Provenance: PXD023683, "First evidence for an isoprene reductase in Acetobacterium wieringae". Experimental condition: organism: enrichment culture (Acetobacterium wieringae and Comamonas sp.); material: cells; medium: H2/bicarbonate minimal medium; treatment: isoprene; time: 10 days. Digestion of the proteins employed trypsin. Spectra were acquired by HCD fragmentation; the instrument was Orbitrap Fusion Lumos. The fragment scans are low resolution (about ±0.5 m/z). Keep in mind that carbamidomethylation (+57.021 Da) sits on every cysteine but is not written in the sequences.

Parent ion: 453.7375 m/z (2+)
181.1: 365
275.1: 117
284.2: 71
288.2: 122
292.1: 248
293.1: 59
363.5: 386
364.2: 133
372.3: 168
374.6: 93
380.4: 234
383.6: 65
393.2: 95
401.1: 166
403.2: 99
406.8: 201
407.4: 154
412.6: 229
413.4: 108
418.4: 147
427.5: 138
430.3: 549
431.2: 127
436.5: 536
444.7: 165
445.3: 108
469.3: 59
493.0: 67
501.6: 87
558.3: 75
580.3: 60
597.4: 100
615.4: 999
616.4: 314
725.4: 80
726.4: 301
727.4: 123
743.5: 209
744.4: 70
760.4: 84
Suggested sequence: YQGKPADK (99%)
Modified residues: none
Elemental formula: C40H63N11O13
Mass error: -0.3 ppm
Explained intensity: 42%
Order not shown by the fragments: P5-D7
Fragment assignments: 430.3 is y4; 558.3 is y5; 615.4 is y6; 743.5 is y7; 292.1 is b2; 760.4 is b7; 597.4 is y6-H2O; 725.4 is y7-H2O; 275.1 is b2-NH3; 444.7 is parent-H2O++; 431.2 is y4 isotope; 616.4 is y6 isotope; 744.4 is y7 isotope